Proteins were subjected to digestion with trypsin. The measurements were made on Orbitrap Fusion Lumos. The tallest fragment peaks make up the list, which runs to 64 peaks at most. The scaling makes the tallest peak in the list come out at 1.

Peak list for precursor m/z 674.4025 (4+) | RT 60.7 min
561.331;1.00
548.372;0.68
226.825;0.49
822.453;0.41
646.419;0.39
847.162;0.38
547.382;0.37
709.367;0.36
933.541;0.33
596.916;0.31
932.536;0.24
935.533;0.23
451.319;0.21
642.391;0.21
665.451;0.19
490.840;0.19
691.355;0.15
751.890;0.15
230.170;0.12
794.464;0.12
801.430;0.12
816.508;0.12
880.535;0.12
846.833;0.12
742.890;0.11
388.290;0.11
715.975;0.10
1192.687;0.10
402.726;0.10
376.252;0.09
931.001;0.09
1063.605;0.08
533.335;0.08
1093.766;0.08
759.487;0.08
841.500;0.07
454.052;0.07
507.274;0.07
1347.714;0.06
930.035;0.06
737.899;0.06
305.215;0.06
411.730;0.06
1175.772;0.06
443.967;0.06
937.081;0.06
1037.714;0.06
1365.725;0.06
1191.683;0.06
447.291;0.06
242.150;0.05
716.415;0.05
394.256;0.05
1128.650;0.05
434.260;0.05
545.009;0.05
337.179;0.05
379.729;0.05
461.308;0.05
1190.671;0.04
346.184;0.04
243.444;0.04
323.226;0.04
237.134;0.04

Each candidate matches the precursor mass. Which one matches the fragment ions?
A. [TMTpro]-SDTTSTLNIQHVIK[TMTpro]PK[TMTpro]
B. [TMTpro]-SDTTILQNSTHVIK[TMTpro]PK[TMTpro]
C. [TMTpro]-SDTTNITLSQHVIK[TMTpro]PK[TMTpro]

Answer: B
How many b and y ions match? 14 for A, 22 for B and 14 for C.

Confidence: 0.99
What each peak is:
237.134: internal HV
242.150: internal LQ
305.215: intact tag
443.967: y6+++
451.319: y1
490.840: y3++
507.274: b2
547.382: y4++
548.372: y2
596.916: y5++
665.451: y6++
691.355: b4-H2O
709.367: b4
715.975: y7++
716.415: b14+++
742.890: b11-H2O++
751.890: b11++
759.487: y8++
801.430: b12++
816.508: y9++
822.453: b5
880.535: y10++
935.533: b6
937.081: y11++
1063.605: b7
1093.766: y4
1347.714: b10-H2O
1365.725: b10